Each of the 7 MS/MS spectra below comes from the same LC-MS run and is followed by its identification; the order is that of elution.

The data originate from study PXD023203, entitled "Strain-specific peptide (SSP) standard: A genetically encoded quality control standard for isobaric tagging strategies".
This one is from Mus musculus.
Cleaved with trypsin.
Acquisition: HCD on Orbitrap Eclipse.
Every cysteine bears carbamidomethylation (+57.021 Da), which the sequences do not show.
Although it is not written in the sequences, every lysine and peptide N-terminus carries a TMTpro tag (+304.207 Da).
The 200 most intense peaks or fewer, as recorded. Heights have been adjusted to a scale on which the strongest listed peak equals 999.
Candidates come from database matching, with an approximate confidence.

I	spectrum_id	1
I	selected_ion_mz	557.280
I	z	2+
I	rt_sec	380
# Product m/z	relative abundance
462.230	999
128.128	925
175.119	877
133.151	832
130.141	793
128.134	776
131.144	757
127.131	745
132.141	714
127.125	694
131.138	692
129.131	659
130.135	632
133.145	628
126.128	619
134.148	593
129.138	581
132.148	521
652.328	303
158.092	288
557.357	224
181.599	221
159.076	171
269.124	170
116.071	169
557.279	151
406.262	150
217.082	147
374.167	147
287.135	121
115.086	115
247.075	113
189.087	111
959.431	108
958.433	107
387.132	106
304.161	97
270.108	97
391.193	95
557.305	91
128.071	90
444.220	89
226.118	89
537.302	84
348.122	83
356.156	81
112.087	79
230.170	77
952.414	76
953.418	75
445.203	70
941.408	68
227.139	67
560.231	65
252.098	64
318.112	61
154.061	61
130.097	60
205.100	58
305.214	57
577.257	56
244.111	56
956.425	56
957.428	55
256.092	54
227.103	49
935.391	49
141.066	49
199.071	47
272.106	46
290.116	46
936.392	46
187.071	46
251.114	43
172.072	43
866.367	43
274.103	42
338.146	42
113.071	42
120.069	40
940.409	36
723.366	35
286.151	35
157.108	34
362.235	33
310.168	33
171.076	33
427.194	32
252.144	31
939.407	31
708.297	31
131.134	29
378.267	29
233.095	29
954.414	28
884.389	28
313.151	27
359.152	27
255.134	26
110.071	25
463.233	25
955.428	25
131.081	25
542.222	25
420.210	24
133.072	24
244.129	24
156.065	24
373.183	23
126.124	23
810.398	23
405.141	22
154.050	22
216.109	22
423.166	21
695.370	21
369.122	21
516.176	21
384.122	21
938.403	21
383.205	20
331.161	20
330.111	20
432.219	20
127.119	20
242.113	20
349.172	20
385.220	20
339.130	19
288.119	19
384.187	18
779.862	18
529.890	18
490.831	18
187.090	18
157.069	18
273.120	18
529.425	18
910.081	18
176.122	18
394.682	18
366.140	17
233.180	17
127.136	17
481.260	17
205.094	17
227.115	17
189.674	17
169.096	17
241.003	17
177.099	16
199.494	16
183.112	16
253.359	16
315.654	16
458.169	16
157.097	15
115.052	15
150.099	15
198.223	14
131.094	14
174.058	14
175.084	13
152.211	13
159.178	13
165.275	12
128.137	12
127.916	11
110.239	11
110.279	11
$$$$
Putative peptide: TMDASER
Conf.: 99%
PTMs: only the fixed ones
Monoisotopic mass: 1112.5457 Da
Matched intensity: 79%
What each peak is:
ion	m/z
y1	175.119
y2	304.161
y3	391.193
y4	462.230
y5	577.257
y6	708.297
b1	406.262
b2	537.302
b3	652.328
b4	723.366
b5	810.398
y1-18	157.108
y1-17	158.092
y2-18	286.151
y2-17	287.135
y3-18	373.183
y3-17	374.167
y4-18	444.220
y4-17	445.203
y5-17	560.231
a1	378.267
a4	695.370
p^2+	557.279
internal-AS-28	131.081
internal-AS-18	141.066
internal-AS	159.076
internal-DA	187.071
internal-SE-28	189.087
internal-SE-18	199.071
internal-SE	217.082
internal-MD	247.075
internal-DAS-18	256.092
internal-ASE-18	270.108
internal-DAS	274.103
internal-ASE	288.119
internal-MDA	318.112
internal-MDAS	405.141
imm. R-17	112.087
whole tag	305.214
tag reporter	126.124
tag reporter	126.128
tag reporter	127.119
tag reporter	127.125
tag reporter	127.131
tag reporter	127.136
tag reporter	128.128
tag reporter	128.134
tag reporter	128.137
tag reporter	129.131
tag reporter	129.138
tag reporter	130.135
tag reporter	130.141
tag reporter	131.134
tag reporter	131.138
tag reporter	131.144
tag reporter	132.141
tag reporter	132.148
tag reporter	133.145
tag reporter	133.151
tag reporter	134.148
y1 M+1	176.122
y4 M+1	463.233

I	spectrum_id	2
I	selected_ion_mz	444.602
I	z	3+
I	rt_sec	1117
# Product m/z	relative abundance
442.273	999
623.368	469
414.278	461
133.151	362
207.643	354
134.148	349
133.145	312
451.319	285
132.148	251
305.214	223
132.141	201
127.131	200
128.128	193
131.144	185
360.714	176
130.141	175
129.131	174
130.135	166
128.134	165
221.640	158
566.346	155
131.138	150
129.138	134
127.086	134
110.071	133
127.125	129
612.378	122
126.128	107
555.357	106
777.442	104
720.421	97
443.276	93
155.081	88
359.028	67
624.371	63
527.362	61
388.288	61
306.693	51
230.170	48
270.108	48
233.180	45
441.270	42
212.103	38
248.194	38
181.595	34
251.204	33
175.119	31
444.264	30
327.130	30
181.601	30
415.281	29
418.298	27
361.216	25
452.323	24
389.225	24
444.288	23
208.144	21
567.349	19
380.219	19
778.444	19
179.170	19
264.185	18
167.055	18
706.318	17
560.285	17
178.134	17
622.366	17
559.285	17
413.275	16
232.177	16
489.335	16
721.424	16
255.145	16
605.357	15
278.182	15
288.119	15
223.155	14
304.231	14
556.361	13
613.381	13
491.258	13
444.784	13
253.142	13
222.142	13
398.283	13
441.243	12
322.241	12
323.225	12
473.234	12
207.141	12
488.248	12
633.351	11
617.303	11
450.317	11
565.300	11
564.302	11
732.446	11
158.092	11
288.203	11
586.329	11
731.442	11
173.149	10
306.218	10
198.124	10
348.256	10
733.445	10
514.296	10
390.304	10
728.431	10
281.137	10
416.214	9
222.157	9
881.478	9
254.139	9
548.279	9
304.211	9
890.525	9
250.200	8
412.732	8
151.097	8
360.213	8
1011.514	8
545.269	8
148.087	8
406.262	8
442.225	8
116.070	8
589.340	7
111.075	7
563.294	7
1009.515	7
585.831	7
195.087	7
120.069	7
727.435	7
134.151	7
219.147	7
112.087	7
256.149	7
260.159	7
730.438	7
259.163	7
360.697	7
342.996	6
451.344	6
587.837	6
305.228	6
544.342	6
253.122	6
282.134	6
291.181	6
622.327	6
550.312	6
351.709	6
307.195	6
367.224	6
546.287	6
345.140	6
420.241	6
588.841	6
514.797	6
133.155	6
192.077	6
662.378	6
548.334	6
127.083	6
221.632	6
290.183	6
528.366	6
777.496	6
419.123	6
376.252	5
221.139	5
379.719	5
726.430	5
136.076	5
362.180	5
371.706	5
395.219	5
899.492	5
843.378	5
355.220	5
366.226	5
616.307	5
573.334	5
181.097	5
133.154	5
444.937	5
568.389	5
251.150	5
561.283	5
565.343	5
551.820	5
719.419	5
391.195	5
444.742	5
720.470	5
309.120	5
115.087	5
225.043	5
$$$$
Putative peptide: HIGPGDK
Conf.: 99%
PTMs: only the fixed ones
Monoisotopic mass: 1330.7854 Da
Matched intensity: 80%
Protein match: Glycine dehydrogenase (decarboxylating), mitochondrial (Gldc, Q91W43)
What each peak is:
ion	m/z
y1	451.319
y2	566.346
y3	623.368
y4	720.421
y4^2+	360.714
y5	777.442
y5^2+	389.225
y6	890.525
b1	442.273
b1^2+	221.640
b2	555.357
b2^2+	278.182
b3	612.378
b3^2+	306.693
b4^2+	355.220
b6	881.478
b6^2+	441.243
y2-18	548.334
y3-18	605.357
y4-18^2+	351.709
y5-18^2+	380.219
a1	414.278
a2	527.362
internal-GP-28	127.086
internal-GP	155.081
internal-GPG	212.103
internal-PGD	270.108
internal-GPGD	327.130
imm. H	110.071
whole tag	305.214
tag reporter	126.128
tag reporter	127.125
tag reporter	127.131
tag reporter	128.128
tag reporter	128.134
tag reporter	129.131
tag reporter	129.138
tag reporter	130.135
tag reporter	130.141
tag reporter	131.138
tag reporter	131.144
tag reporter	132.141
tag reporter	132.148
tag reporter	133.145
tag reporter	133.151
tag reporter	133.154
tag reporter	133.155
tag reporter	134.148
tag reporter	134.151
imm. H M+1	111.075
b1^2+ M+1	222.142
whole tag M+1	306.218
b3^2+ M+1	307.195
y4^2+ M+1	361.216
a1 M+1	415.281
b1 M+1	443.276
y1 M+1	452.323
a2 M+1	528.366
b2 M+1	556.361
y2 M+1	567.349
b3 M+1	613.381
y3 M+1	624.371
y4 M+1	721.424
y5 M+1	778.444

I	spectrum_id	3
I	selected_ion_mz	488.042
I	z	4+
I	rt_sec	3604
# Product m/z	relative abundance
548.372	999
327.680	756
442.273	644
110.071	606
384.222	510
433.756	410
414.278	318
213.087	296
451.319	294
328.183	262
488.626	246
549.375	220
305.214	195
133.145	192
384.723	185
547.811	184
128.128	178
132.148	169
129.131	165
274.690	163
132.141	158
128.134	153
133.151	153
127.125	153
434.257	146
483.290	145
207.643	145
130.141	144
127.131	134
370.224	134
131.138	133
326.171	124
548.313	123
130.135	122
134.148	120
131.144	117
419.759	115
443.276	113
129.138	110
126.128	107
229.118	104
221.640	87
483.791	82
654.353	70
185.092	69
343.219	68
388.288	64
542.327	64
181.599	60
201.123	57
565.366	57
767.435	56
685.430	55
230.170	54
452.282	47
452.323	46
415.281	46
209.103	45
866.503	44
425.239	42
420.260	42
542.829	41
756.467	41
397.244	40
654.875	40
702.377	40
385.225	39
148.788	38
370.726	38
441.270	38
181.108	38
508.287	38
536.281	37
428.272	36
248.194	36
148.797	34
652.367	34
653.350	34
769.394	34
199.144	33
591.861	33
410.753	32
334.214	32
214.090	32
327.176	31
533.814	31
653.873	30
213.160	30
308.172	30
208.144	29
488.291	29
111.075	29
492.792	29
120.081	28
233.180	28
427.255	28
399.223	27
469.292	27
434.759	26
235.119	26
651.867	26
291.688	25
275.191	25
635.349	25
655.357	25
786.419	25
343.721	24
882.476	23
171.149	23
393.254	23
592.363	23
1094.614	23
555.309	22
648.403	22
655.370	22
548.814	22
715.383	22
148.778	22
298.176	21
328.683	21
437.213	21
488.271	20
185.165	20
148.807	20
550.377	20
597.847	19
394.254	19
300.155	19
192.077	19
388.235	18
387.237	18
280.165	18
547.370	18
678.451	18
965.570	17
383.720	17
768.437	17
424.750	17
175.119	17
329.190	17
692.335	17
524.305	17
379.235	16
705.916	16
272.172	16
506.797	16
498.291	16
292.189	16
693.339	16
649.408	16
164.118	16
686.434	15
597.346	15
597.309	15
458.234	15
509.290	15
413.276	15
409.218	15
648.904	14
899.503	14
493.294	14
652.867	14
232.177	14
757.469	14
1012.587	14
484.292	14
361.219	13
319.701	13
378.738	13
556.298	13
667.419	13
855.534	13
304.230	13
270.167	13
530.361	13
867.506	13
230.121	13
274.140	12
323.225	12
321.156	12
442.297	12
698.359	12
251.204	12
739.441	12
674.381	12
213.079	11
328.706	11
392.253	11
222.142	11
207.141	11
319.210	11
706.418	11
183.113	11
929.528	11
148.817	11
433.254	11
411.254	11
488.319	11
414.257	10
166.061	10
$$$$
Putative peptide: HPDLVVEVAHPK
Conf.: 99%
PTMs: only the fixed ones
Monoisotopic mass: 1948.1391 Da
Matched intensity: 83%
Protein match: Aspartate dehydrogenase domain-containing protein (Aspdh, Q9DCQ2)
What each peak is:
ion	m/z
y1	451.319
y2	548.372
y2^2+	274.690
y3	685.430
y3^2+	343.219
y4	756.467
y4^2+	378.738
y5	855.534
y5^2+	428.272
y6^2+	492.792
y7^2+	542.327
y8^2+	591.861
y9^2+	648.403
y10^2+	705.916
b1	442.273
b1^2+	221.640
b2^2+	270.167
b3	654.353
b3^2+	327.680
b4	767.435
b4^2+	384.222
b5	866.503
b5^2+	433.756
b6	965.570
b6^2+	483.290
b7	1094.614
b7^2+	547.811
b8^2+	597.346
y2-18	530.361
y3-18	667.419
y4-17	739.441
y4-17^2+	370.224
y5-17^2+	419.759
y7-17^2+	533.814
b5-18^2+	424.750
a1	414.278
internal-VV-28	171.149
internal-AH-28	181.108
internal-PD-28	185.092
internal-LV-28	185.165
internal-VV	199.144
internal-DL-28	201.123
internal-AH	209.103
internal-PD	213.087
internal-LV	213.160
internal-DL	229.118
internal-HP	235.119
internal-EVA	300.155
internal-VAH	308.172
internal-PDL	326.171
internal-VEVA	399.223
internal-PDLV	425.239
internal-DLVV	427.255
internal-EVAH	437.213
internal-LVVE	441.270
internal-PDLVV	524.305
internal-PDLVVE	653.350
imm. H	110.071
whole tag	305.214
tag reporter	126.128
tag reporter	127.125
tag reporter	127.131
tag reporter	128.128
tag reporter	128.134
tag reporter	129.131
tag reporter	129.138
tag reporter	130.135
tag reporter	130.141
tag reporter	131.138
tag reporter	131.144
tag reporter	132.141
tag reporter	132.148
tag reporter	133.145
tag reporter	133.151
tag reporter	134.148
imm. H M+1	111.075
internal-PD M+1	214.090
b1^2+ M+1	222.142
internal-DL M+1	230.121
y2^2+ M+1	275.191
internal-PDL M+1	327.176
b3^2+ M+1	328.183
b3^2+ M+2	328.683
y3^2+ M+1	343.721
y4-17^2+ M+1	370.726
b4^2+ M+1	384.723
b4^2+ M+2	385.225
a1 M+1	415.281
y5-17^2+ M+1	420.260
b5^2+ M+1	434.257
b5^2+ M+2	434.759
b1 M+1	443.276
y1 M+1	452.323
b6^2+ M+1	483.791
b6^2+ M+2	484.292
y6^2+ M+1	493.294
y7^2+ M+1	542.829
b7^2+ M+1	548.313
b7^2+ M+2	548.814
y2 M+1	549.375
y2 M+2	550.377
y8^2+ M+1	592.363
b8^2+ M+1	597.847
y9^2+ M+1	648.904
y9^2+ M+2	649.408
b3 M+1	655.357
y3 M+1	686.434
y10^2+ M+1	706.418
y4 M+1	757.469
b4 M+1	768.437
b5 M+1	867.506
Probable co-eluting peptide: FLIATGERPR, charge 3, m/z 488.63; its peaks: y1 175.119, y2 272.172, b2 565.366, b3 678.451, y6 715.383, y7 786.419, y8 899.503, y9 1012.587

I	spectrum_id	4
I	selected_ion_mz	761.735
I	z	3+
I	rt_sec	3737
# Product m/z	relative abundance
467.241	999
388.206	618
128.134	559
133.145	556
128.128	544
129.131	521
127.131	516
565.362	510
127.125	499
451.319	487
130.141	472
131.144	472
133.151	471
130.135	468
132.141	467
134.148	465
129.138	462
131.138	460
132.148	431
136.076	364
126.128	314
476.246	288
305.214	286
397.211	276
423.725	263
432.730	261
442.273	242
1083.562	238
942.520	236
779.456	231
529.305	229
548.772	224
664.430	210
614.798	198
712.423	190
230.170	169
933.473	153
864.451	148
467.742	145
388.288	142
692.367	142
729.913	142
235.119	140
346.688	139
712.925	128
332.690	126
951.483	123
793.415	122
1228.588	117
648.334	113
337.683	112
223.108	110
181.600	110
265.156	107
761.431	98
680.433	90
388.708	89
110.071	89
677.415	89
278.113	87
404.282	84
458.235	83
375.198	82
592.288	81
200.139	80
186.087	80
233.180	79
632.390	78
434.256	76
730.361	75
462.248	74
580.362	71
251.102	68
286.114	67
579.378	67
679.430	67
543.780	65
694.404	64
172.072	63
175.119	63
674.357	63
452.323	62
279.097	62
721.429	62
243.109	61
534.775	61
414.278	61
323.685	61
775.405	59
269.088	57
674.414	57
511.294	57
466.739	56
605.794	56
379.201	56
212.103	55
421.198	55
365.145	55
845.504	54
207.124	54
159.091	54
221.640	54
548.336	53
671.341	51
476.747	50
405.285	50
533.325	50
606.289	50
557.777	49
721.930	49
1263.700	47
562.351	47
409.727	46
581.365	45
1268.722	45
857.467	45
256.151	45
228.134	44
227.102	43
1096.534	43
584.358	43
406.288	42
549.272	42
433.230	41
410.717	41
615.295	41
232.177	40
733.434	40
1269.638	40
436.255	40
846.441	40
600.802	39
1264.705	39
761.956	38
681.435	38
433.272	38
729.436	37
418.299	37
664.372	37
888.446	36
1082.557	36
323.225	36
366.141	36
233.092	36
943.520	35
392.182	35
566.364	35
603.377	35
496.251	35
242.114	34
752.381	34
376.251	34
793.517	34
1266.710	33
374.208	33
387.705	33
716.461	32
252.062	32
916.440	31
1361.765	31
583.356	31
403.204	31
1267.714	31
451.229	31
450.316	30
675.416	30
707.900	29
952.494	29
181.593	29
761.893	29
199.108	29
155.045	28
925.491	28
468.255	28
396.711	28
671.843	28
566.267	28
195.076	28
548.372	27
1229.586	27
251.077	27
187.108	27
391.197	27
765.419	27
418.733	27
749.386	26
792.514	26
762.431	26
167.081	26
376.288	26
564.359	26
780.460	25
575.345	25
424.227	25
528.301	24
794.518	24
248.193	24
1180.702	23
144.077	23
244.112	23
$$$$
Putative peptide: HSYTASYNIYDVNK
Conf.: 99%
PTMs: only the fixed ones
Monoisotopic mass: 2282.1828 Da
Matched intensity: 73%
Protein match: Dipeptidyl peptidase 4 (Dpp4, P28843)
What each peak is:
ion	m/z
y1	451.319
y2	565.362
y3	664.430
y4	779.456
y5	942.520
y6^2+	528.301
b1	442.273
b1^2+	221.640
b2	529.305
b2^2+	265.156
b3	692.367
b3^2+	346.688
b4	793.415
b4^2+	397.211
b5	864.451
b5^2+	432.730
b6	951.483
b6^2+	476.246
b7^2+	557.777
b8	1228.588
b8^2+	614.798
b9^2+	671.341
y2-17	548.336
y5-17	925.491
b2-18	511.294
b2-18^2+	256.151
b3-18	674.357
b3-18^2+	337.683
b4-18	775.405
b4-18^2+	388.206
b5-18	846.441
b5-18^2+	423.725
b6-18	933.473
b6-18^2+	467.241
b7-18	1096.534
b7-18^2+	548.772
b8-18^2+	605.794
a1	414.278
a3	664.372
a4	765.419
internal-NI-28	200.139
internal-SY-28	223.108
internal-NI	228.134
internal-SY-18	233.092
internal-SY	251.102
internal-YN	278.113
internal-YD	279.097
internal-SYN	365.145
internal-YNI	391.197
internal-IYD	392.182
imm. H	110.071
imm. Y	136.076
whole tag	305.214
tag reporter	126.128
tag reporter	127.125
tag reporter	127.131
tag reporter	128.128
tag reporter	128.134
tag reporter	129.131
tag reporter	129.138
tag reporter	130.135
tag reporter	130.141
tag reporter	131.138
tag reporter	131.144
tag reporter	132.141
tag reporter	132.148
tag reporter	133.145
tag reporter	133.151
tag reporter	134.148
b4-18^2+ M+1	388.708
b5-18^2+ M+1	424.227
b5^2+ M+1	433.230
y1 M+1	452.323
b6-18^2+ M+1	467.742
b6^2+ M+1	476.747
b7-18^2+ M+1	549.272
y2 M+1	566.364
b8^2+ M+1	615.295
b9^2+ M+1	671.843
y4 M+1	780.460
y5 M+1	943.520
b6 M+1	952.494
b8 M+1	1229.586

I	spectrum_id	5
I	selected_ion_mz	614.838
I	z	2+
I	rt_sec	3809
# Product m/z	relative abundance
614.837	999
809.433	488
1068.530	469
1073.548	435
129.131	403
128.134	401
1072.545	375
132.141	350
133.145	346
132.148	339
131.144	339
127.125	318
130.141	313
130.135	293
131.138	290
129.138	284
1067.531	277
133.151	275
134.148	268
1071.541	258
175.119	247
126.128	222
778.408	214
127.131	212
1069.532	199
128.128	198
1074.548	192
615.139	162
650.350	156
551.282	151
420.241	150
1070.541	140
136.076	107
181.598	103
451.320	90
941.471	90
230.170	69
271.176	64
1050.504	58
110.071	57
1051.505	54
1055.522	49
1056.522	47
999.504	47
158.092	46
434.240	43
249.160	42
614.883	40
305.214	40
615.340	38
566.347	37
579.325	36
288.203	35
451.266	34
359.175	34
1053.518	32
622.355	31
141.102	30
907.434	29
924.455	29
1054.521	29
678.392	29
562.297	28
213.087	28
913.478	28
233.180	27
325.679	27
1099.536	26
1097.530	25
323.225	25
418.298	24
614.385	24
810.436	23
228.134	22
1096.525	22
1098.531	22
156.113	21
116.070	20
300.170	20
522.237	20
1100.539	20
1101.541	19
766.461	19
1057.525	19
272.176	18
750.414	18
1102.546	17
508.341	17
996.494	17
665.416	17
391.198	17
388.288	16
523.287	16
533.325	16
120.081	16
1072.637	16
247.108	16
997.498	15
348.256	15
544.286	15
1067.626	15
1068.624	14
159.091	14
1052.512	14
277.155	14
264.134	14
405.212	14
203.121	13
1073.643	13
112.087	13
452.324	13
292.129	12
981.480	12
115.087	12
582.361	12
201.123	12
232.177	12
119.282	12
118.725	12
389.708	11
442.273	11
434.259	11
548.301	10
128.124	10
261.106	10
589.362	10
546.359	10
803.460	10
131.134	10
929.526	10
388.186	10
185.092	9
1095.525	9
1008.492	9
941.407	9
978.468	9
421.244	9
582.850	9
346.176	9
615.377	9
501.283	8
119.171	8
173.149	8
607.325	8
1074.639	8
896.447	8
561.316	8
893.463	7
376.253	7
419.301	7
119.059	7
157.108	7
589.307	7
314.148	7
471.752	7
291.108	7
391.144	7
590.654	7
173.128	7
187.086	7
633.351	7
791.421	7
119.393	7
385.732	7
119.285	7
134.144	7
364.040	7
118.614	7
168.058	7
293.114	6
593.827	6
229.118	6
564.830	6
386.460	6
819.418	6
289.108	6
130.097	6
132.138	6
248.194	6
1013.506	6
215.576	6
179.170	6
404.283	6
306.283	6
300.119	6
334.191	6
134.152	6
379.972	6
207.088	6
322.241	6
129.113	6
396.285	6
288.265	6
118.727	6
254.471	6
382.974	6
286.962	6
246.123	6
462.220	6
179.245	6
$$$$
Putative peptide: DMVQYLR
Conf.: 99%
PTMs: only the fixed ones
Monoisotopic mass: 1227.6606 Da
Matched intensity: 63%
Protein match: Isoamyl acetate-hydrolyzing esterase 1 homolog (Iah1, Q9DB29)
What each peak is:
ion	m/z
y1	175.119
y2	288.203
y3	451.266
y4	579.325
y5	678.392
y6	809.433
b1	420.241
b2	551.282
b3	650.350
b4	778.408
b5	941.471
y1-18	157.108
y1-17	158.092
y2-17	271.176
y3-17	434.240
y4-18	561.316
y4-17	562.297
a2	523.287
a3	622.355
a4	750.414
a5	913.478
p^2+	614.837
internal-MVQ	359.175
internal-VQY	391.198
internal-QYL	405.212
internal-MVQY	522.237
imm. R-17	112.087
imm. R	129.113
imm. Y	136.076
whole tag	305.214
tag reporter	126.128
tag reporter	127.125
tag reporter	127.131
tag reporter	128.124
tag reporter	128.128
tag reporter	128.134
tag reporter	129.131
tag reporter	129.138
tag reporter	130.135
tag reporter	130.141
tag reporter	131.134
tag reporter	131.138
tag reporter	131.144
tag reporter	132.138
tag reporter	132.141
tag reporter	132.148
tag reporter	133.145
tag reporter	133.151
tag reporter	134.144
tag reporter	134.148
tag reporter	134.152
b1 M+1	421.244
p^2+ M+1	615.340
y6 M+1	810.436

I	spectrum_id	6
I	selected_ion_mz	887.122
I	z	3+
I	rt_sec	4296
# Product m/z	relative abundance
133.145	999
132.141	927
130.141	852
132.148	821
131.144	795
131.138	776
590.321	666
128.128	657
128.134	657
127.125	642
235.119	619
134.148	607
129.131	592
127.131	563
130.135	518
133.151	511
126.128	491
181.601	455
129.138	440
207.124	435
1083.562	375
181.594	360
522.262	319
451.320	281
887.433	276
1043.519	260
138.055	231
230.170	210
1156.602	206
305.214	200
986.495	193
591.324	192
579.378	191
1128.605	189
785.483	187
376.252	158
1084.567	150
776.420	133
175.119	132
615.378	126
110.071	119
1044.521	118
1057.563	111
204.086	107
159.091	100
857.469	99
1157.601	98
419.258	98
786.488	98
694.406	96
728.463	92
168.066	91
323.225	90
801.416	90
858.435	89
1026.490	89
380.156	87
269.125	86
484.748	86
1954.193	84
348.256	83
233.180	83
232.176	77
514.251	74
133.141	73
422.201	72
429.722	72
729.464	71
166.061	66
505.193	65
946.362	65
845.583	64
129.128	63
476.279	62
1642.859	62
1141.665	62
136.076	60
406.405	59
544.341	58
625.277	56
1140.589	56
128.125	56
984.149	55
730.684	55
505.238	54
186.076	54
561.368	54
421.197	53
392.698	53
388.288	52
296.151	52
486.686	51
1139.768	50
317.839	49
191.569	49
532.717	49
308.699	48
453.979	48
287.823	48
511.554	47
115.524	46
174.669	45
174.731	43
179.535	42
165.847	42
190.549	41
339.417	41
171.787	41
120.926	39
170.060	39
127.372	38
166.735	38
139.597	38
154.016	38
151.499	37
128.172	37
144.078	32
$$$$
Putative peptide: NGNPNGQGLPHWPEYDQK
Conf.: 99%
PTMs: only the fixed ones
Monoisotopic mass: 2658.3436 Da
Matched intensity: 68%
Protein match: Carboxylesterase 1E (Ces1e, Q64176)
What each peak is:
ion	m/z
y1	451.320
y2	579.378
y3	694.406
y4	857.469
y6	1083.562
b1	419.258
b2	476.279
b3	590.321
b5	801.416
b6	858.435
b7	986.495
b8	1043.519
b9	1156.602
y2-18	561.368
b8-17	1026.490
a9	1128.605
internal-GNP	269.125
internal-PHW	421.197
internal-PEYD	505.193
imm. H	110.071
imm. Y	136.076
imm. W	159.091
whole tag	305.214
tag reporter	126.128
tag reporter	127.125
tag reporter	127.131
tag reporter	128.125
tag reporter	128.128
tag reporter	128.134
tag reporter	129.128
tag reporter	129.131
tag reporter	129.138
tag reporter	130.135
tag reporter	130.141
tag reporter	131.138
tag reporter	131.144
tag reporter	132.141
tag reporter	132.148
tag reporter	133.141
tag reporter	133.145
tag reporter	133.151
tag reporter	134.148
b3 M+1	591.324
b8 M+1	1044.521
y6 M+1	1084.567
b9 M+1	1157.601

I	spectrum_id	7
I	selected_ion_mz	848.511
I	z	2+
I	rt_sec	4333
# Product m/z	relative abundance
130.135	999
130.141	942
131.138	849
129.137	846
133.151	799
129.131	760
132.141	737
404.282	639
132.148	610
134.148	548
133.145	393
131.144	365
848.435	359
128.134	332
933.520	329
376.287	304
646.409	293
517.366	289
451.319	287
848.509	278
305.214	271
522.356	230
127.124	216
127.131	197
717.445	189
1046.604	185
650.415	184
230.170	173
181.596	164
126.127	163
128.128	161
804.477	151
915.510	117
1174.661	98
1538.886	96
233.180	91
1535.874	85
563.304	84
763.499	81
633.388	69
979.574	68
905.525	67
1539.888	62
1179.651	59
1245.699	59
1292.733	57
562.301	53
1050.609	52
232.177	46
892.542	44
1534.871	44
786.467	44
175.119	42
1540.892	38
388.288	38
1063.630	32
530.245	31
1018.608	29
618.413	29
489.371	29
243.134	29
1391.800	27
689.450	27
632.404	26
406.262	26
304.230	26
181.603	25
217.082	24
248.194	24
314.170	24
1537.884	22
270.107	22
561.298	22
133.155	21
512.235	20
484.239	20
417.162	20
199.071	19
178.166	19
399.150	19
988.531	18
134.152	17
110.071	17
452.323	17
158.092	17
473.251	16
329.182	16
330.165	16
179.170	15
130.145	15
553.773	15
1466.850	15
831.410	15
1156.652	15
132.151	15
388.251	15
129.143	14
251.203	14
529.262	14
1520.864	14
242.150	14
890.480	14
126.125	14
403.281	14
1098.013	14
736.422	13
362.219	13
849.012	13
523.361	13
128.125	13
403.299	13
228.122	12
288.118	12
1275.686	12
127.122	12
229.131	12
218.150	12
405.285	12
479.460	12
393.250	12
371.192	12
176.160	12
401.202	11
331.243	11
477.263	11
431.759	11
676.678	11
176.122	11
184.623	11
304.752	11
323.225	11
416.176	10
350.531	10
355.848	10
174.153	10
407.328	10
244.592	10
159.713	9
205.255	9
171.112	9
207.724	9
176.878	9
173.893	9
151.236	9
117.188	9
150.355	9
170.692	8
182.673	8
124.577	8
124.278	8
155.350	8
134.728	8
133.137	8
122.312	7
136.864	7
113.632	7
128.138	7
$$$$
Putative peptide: VIEASEIQAK
Conf.: 99%
PTMs: only the fixed ones
Monoisotopic mass: 1695.0064 Da
Matched intensity: 86%
What each peak is:
ion	m/z
y1	451.319
y2	522.356
y3	650.415
y4	763.499
y5	892.542
y6	979.574
y7	1050.609
y8	1179.651
y9	1292.733
b1	404.282
b2	517.366
b3	646.409
b4	717.445
b5	804.477
b6	933.520
b7	1046.604
b8	1174.661
b9	1245.699
y3-18	632.404
y3-17	633.388
b5-18	786.467
b6-18	915.510
b8-18	1156.652
a1	376.287
a2	489.371
a3	618.413
a4	689.450
a6	905.525
a7	1018.608
p^2+	848.509
internal-SE-18	199.071
internal-SE	217.082
internal-IQ	242.150
internal-IE	243.134
internal-EAS-18	270.107
internal-EAS	288.118
internal-IEA	314.170
internal-SEI	330.165
internal-EIQ	371.192
internal-IEAS	401.202
internal-EASE	417.162
whole tag	305.214
tag reporter	126.125
tag reporter	126.127
tag reporter	127.122
tag reporter	127.124
tag reporter	127.131
tag reporter	128.125
tag reporter	128.128
tag reporter	128.134
tag reporter	128.138
tag reporter	129.131
tag reporter	129.137
tag reporter	129.143
tag reporter	130.135
tag reporter	130.141
tag reporter	130.145
tag reporter	131.138
tag reporter	131.144
tag reporter	132.141
tag reporter	132.148
tag reporter	132.151
tag reporter	133.137
tag reporter	133.145
tag reporter	133.151
tag reporter	133.155
tag reporter	134.148
tag reporter	134.152
b1 M+1	405.285
y1 M+1	452.323
y2 M+1	523.361
p^2+ M+1	849.012